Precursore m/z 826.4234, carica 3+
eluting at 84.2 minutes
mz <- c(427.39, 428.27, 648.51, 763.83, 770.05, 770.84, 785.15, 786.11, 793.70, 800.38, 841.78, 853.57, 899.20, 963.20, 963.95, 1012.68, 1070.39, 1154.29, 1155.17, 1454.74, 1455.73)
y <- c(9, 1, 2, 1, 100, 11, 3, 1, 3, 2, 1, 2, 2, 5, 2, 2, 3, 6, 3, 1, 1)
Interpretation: VAPADVQDIC[+71.0371]VGNVGDPRPAVSAR, about even, 40%; alternatively something unlisted, about even, 60%
Interpreted peaks: 770.05 = y22^3, 427.39 = y8^2, 1154.29 = y22^2, 963.20 = y18^2, 793.70 = y23^3, 1070.39 = y20^2, 785.15 = y15^2, 899.20 = y17^2, 1012.68 = y19^2, 648.51 = y13^2, 853.57 = y8

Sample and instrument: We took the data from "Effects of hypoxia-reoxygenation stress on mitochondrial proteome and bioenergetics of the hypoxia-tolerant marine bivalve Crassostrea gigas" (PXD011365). Organism(s): Magallana gigas. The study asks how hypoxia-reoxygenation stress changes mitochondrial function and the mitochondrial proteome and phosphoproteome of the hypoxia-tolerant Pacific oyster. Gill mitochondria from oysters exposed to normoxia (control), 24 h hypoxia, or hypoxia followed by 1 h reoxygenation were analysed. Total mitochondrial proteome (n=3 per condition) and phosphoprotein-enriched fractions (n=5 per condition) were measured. The sample: material: gill mitochondria; extract: phosphoprotein-enriched mitochondrial proteins. The digest was prepared with trypsin. For these spectra the fragmentation method was CID. Fragments were measured at unit resolution, so match them within 0.5 m/z.